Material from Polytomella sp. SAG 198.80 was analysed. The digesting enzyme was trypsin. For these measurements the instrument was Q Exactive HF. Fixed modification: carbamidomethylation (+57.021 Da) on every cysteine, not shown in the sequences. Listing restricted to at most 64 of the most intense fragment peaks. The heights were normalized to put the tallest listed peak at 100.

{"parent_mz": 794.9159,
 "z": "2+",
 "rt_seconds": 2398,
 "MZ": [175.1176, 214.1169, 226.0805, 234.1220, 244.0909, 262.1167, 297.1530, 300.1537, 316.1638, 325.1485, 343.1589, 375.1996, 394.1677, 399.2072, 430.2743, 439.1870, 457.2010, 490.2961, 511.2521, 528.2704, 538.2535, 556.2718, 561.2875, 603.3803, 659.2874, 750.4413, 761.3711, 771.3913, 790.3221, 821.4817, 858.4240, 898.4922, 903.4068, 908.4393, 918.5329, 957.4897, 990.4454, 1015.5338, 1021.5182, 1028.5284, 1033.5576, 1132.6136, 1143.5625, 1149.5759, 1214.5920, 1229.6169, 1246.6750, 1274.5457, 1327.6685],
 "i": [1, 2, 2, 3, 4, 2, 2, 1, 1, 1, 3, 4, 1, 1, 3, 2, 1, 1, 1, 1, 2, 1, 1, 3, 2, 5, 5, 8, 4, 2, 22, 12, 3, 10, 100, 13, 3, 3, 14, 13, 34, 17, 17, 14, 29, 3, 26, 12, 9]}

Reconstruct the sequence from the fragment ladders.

With m/z 794.9159 and charge 2+, the precursor has a neutral mass of 1587.817 Da.

y ladder, read from the C-terminal end, beginning with water plus a proton (19.018):
y1 175.1176: +156.0998 = R
y ion 490.2961: +315.1785 = residues left unassigned
y ion 603.3803: +113.0842 = L/I
y ion 750.4413: +147.0610 = F
y ion 821.4817: +71.0404 = A
y ion 918.5329: +97.0512 = P
y ion 1033.5576: +115.0247 = D
y ion 1132.6136: +99.0560 = V
y ion 1246.6750: +114.0614 = N
How far from the last y ion to MH+? 342.15 = residues left unassigned

b series (read from the N-terminus; start 1.007, a proton):
b2 244.0909: +243.0836 = tentatively D + Q, or E + N, or G + W, order unknown
b3 343.1589: +99.0680 = V
b4 457.2010: +114.0421 = N
b5 556.2718: +99.0708 = V

The steps fix <gap 243.0836>VNVDPAFL<gap 315.1785>R, where a mass stands for residues that they leave open. Read L as L or I.

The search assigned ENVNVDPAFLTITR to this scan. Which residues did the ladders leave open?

EN accounts for the 243.0836 gap (calc. 243.086).
TIT accounts for the 315.1785 gap (calc. 315.179).
The peptide's calculated mass is 1587.826 Da.

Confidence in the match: very strong
Annotation: 175.12 y1+; 214.12 internal NV; 226.08 b2-H2O+; 244.09 b2+; 316.16 internal PAF; 325.15 b3-H2O+; 343.16 b3+; 439.19 b4-H2O+; 457.20 b4+; 490.30 y4+; 528.27 a5+; 538.25 b5-H2O+; 556.27 b5+; 603.38 y5+; 750.44 y6+; 821.48 y7+; 918.53 y8+; 1033.56 y9+; 1132.61 y10+; 1246.68 y11+
Probable co-eluting peptide: AQADLIDWQGSGM[+15.9949]SIMEMSHR, charge 3, m/z 793.68; its peaks: 399.21 y3+; 659.29 y5+; 790.32 y6+; 903.41 y7+; 990.45 y8+